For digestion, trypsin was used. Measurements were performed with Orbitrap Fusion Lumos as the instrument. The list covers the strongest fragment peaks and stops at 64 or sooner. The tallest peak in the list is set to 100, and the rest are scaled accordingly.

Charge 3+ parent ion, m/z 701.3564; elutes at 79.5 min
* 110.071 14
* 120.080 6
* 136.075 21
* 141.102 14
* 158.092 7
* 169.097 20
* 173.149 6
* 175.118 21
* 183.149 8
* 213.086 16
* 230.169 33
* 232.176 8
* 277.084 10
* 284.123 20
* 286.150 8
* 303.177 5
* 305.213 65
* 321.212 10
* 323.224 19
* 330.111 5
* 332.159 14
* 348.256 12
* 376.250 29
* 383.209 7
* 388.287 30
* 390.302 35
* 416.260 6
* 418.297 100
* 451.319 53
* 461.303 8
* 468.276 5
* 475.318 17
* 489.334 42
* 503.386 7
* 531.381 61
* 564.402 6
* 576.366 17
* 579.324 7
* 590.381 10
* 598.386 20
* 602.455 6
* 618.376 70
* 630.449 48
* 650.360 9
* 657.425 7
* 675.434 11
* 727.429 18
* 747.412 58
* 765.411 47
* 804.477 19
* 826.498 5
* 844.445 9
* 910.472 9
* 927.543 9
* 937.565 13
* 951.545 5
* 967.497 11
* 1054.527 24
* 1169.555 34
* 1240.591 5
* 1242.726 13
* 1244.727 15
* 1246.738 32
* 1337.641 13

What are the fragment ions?
y1+ +R at 175.12, y3+ +GA at 303.18, y4+ +L at 416.26, y5+ +Y at 579.32, y6+ +A at 650.36, y7+ +P at 747.41, y8+ +Y at 910.47, y9+ +G at 967.50, y10+ +S at 1054.53, y11+ +D at 1169.56, y12+ +A at 1240.59, y13+ +P at 1337.64, b1+ +(tmtpro)-L at 418.30, b2+ +A at 489.33, b3+ +E at 618.38, b4+ +M(ox) at 765.41, y1-NH3+ at 158.09, y3-NH3+ at 286.15, b5-H2O+ at 844.45, a1+ at 390.30, a3+ at 590.38, int PA-CO at 141.10, int PA at 169.10, int EM(ox) at 277.08, int PAD at 284.12, int YPA at 332.16, imm Y at 136.08, whole tag at 305.21

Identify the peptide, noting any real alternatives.
(tmtpro)-LAEM(ox)PADSGYPAYLGAR
Confidence in the match: firm
Runners-up: n/a

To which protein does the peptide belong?
V-type proton ATPase catalytic subunit A (Atp6v1a, P50516), residues 365 to 381.

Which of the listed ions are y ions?
y1, y3, y4, y5, y6, y7, y8, y9, y10, y11, y12 and y13.

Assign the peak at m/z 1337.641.
Ion: y13+. m/z: 1337.641. Corresponds to the last 13 residues (PADSGYPAYLGAR), charge 1+.